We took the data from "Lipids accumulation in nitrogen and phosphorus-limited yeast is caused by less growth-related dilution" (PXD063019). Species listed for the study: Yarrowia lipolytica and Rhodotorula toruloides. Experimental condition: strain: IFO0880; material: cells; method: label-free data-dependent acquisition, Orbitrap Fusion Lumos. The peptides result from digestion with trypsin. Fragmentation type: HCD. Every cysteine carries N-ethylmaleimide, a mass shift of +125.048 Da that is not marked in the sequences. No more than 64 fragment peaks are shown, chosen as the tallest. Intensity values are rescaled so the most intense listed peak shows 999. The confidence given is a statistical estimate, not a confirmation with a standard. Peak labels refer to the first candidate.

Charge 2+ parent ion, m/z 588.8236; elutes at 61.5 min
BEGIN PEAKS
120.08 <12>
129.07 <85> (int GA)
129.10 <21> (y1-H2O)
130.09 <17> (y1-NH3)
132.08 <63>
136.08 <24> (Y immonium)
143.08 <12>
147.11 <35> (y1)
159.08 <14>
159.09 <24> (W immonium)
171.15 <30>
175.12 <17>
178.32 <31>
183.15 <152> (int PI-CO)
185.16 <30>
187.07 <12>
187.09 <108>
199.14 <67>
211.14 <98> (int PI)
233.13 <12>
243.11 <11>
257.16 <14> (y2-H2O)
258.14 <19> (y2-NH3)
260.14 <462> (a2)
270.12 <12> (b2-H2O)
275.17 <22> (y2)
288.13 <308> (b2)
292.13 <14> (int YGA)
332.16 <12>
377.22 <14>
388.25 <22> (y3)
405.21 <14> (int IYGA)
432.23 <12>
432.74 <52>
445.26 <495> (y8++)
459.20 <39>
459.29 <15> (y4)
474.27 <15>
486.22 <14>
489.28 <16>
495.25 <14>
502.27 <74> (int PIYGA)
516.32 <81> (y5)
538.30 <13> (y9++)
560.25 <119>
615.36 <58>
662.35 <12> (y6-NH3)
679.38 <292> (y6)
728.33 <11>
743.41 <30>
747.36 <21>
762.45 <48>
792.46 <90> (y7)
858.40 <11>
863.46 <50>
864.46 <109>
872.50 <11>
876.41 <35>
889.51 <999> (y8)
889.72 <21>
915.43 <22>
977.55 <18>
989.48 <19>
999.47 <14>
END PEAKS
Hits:
#1 TWPIYGAIQK, 99%
Modifications: none; Chemical formula: C57H85N13O14; Calculated mass: 1175.6339 Da; Bonds covered: 9 of 9; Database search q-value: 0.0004; Neutral mass: 1175.633 Da